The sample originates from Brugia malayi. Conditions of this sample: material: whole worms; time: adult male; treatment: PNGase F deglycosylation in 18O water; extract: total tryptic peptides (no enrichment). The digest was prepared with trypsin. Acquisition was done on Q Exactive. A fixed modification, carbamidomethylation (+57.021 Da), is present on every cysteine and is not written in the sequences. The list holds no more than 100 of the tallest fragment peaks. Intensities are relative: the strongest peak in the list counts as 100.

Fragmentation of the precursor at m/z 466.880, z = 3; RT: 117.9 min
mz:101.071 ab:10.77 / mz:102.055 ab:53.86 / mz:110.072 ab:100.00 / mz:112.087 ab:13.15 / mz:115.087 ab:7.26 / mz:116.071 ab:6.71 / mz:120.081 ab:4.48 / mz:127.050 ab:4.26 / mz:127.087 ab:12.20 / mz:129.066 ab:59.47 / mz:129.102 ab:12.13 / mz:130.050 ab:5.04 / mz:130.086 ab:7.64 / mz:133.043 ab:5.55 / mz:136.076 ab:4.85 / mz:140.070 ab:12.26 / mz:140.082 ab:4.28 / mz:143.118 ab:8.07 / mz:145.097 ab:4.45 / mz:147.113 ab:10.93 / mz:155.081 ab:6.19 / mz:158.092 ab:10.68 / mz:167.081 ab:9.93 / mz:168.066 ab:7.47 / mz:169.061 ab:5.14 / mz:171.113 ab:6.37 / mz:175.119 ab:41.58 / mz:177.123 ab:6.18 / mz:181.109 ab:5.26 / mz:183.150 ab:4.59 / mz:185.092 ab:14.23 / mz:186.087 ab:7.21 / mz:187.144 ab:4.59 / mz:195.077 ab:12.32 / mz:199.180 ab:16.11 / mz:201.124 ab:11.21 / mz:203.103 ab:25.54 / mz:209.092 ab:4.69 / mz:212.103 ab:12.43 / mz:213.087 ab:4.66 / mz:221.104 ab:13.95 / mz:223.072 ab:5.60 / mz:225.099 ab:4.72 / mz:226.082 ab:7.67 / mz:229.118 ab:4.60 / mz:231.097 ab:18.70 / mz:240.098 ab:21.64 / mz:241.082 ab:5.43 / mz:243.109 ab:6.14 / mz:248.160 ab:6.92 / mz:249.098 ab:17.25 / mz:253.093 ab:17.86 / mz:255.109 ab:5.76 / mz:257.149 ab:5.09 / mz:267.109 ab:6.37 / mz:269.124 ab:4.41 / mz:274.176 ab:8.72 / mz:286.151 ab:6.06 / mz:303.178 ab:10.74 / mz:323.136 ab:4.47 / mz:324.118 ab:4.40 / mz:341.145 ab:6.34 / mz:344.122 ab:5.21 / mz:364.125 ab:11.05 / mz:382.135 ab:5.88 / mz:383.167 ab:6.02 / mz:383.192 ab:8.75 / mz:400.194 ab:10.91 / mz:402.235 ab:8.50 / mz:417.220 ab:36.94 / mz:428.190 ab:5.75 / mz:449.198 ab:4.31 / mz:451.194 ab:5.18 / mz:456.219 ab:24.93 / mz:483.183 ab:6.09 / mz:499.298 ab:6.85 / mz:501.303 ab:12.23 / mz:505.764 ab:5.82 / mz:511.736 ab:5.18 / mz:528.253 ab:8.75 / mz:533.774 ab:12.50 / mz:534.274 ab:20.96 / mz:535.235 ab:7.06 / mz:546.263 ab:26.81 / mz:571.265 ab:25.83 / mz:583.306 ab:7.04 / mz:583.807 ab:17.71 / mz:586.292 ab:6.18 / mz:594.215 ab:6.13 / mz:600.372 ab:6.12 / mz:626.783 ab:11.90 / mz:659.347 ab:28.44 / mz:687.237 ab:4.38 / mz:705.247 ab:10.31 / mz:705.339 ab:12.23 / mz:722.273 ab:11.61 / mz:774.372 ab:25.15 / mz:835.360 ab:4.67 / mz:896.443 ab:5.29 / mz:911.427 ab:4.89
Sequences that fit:
#1 EQTEHDLENQR (very high, 99%)
Mods: none | Molecular formula: C55H87N19O24 | Theoretical neutral mass: 1397.6171 Da | Explained intensity: 54% | From protein: Major antigen (Bma-lfi-1.2, A0A4E9EQ38) | Protein's organism: Brugia malayi | Residues the ladder does not order: E1-Q2, T3-E4
Fragment annotation: imm(Q) at 101.071, a1 at 102.055, imm(H) at 110.072, imm(R-NH3) at 112.087, y1-NH3 at 158.092, y1 at 175.119, int(DL-CO) at 201.124, int(TE-CO) at 203.103, int(TE-H2O) at 213.087, int(HD-CO) at 225.099, int(DL) at 229.118, int(TE) at 231.097, b2-H2O at 240.098, b2-NH3 at 241.082, int(NQ) at 243.109, int(EH-H2O) at 249.098, int(HD) at 253.093, int(EH) at 267.109, y2-NH3 at 286.151, y2 at 303.178, b3-H2O at 341.145, int(EHD-H2O) at 364.125, int(EHD) at 382.135, y3-NH3 at 400.194, y3 at 417.220, y7++ at 456.219, int(TEHD) at 483.183, y8-H2O++ at 511.736, y4-H2O at 528.253, y4 at 546.263, y9++ at 571.265, y10-NH3++ at 626.783, y5 at 659.347, b6-H2O at 722.273, y6 at 774.372, b7-H2O at 835.360, y7 at 911.427